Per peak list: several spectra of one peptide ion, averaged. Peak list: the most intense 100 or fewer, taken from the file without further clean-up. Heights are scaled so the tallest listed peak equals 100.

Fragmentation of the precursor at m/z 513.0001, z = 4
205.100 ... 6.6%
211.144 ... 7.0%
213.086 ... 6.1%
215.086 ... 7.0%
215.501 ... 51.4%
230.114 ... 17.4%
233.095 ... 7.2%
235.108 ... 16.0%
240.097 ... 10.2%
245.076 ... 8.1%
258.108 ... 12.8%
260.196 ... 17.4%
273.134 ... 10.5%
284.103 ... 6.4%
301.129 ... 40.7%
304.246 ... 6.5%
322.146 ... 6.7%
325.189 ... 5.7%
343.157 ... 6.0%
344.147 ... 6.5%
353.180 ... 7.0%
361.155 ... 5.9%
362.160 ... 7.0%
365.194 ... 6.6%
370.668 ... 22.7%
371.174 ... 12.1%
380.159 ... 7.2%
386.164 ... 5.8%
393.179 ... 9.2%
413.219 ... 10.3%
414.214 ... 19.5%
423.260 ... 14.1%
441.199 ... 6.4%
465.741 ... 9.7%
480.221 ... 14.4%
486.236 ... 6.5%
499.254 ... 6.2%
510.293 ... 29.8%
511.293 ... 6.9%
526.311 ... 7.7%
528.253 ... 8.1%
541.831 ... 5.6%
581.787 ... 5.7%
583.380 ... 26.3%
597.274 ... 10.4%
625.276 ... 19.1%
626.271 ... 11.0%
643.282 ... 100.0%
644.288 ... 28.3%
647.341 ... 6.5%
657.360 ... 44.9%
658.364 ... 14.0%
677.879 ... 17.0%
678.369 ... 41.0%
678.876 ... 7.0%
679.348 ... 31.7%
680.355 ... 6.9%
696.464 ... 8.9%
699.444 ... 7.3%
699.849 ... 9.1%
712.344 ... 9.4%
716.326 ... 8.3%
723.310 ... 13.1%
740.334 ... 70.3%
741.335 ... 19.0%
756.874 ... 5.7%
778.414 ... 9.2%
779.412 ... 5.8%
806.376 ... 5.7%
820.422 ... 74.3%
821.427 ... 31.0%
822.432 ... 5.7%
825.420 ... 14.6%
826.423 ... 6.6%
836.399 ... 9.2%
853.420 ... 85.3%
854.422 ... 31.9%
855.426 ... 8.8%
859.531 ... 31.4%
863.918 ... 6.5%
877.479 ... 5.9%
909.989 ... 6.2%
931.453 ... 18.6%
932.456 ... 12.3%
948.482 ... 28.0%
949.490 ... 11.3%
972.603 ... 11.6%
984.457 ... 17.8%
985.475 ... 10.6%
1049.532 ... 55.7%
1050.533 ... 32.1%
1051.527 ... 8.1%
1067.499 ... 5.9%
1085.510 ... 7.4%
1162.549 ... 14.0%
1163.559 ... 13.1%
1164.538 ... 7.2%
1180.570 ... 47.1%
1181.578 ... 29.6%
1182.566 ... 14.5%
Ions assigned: 260.20 = y_2+ +LK; 423.26 = y_3+ +Y; 510.29 = y_4+ +S; 657.36 = y_5+ +F; 820.42 = y_6+ +Y; 948.48 = y_7+ +Q; 1049.53 = y_8+ +T; 301.13 = b_2+ +YH; 414.21 = b_3+ +L; 528.25 = b_4+ +N; 643.28 = b_5+ +D; 322.15 = b_5++; 740.33 = b_6+ +P; 370.67 = b_6++; 853.42 = b_7+ +I; 931.45 = y_7-NH3+; 465.74 = y_7-H2O++; 625.28 = b_5-H2O+; 723.31 = b_6-NH3+; 362.16 = b_6-NH3++; 836.40 = b_7-NH3+; 273.13 = a_2+; 712.34 = a_6+; 825.42 = a_7+; 211.14 = int. PI; 213.09 = int. DP; 230.11 = int. TQ; 235.11 = int. FS; 343.16 = int. LND; 365.19 = int. HLN; 393.18 = int. TQY; 480.22 = int. HLND; 371.17 = b_6++ isotope; 511.29 = y_4+ isotope; 626.27 = b_5-H2O+ isotope; 644.29 = b_5+ isotope; 658.36 = y_5+ isotope; 741.34 = b_6+ isotope; 821.43 = y_6+ isotope; 822.43 = y_6+ 2nd isotope; 826.42 = a_7+ isotope; 854.42 = b_7+ isotope; 855.43 = b_7+ 2nd isotope; 932.46 = y_7-NH3+ isotope; 949.49 = y_7+ isotope; 1050.53 = y_8+ isotope; 1051.53 = y_8+ 2nd isotope
Suggested sequence: YHLNDPIM[+15.9949]TQYFSYLK
Confidence: secure, 99%
Lower-ranked matches: none found
Formula: C96H137N21O27S
Calculated mass: 2047.9713 Da
Source protein: Oligopeptide transport system permease protein OppB (oppB, P0AFH2)
Organism: Escherichia coli
Order taken from the database: Y1-H2, L15-K16

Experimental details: The analysed material came from Escherichia coli. Fragmentation by HCD.